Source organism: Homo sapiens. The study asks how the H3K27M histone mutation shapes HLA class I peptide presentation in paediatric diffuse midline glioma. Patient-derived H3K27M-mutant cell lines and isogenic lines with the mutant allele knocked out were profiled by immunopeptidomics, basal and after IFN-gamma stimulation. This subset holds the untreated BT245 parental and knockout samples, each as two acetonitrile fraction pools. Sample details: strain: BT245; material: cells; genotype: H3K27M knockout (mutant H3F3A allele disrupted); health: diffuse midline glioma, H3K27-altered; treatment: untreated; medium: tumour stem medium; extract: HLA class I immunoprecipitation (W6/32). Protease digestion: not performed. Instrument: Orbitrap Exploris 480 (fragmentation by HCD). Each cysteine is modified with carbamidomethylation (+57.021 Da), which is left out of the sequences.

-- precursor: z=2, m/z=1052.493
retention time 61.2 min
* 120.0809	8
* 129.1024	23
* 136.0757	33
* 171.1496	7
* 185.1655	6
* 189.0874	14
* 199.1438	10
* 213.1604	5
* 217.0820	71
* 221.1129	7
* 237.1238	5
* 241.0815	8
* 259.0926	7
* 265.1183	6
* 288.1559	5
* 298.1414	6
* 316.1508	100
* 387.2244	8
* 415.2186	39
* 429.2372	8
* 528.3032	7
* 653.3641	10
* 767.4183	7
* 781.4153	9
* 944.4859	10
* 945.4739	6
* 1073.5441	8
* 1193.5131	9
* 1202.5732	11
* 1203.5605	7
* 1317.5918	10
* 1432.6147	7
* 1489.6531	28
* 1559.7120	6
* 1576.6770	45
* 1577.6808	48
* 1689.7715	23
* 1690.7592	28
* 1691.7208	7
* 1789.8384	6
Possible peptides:
* SEVVLSGDDEEYQRIYTT (0.99)
Modifications: none; Theoretical neutral mass: 2102.9644 Da; Explained intensity: 83%; Bonds covered: 13 of 17; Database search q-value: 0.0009; Neutral mass: 2102.971 Da; Residues the ladder does not order: S1-E2, R14-Y16
Interpreted peaks: 136.0757 -> imm Y, 171.1496 -> internal-VV-CO, 185.1655 -> internal-VL-CO, 189.0874 -> a2, 199.1438 -> internal-VV, 213.1604 -> internal-VL, 217.0820 -> b2, 221.1129 -> y2, 237.1238 -> internal-YT-CO, 241.0815 -> internal-EE-H2O, 259.0926 -> internal-EE, 265.1183 -> internal-YT, 288.1559 -> a3, 298.1414 -> b3-H2O, 316.1508 -> b3, 387.2244 -> a4, 415.2186 -> b4, 528.3032 -> b5, 653.3641 -> y5, 781.4153 -> y6, 944.4859 -> y7, 1073.5441 -> y8, 1202.5732 -> y9, 1317.5918 -> y10, 1432.6147 -> y11, 1489.6531 -> y12, 1576.6770 -> y13, 1577.6808 -> y13 iso1, 1689.7715 -> y14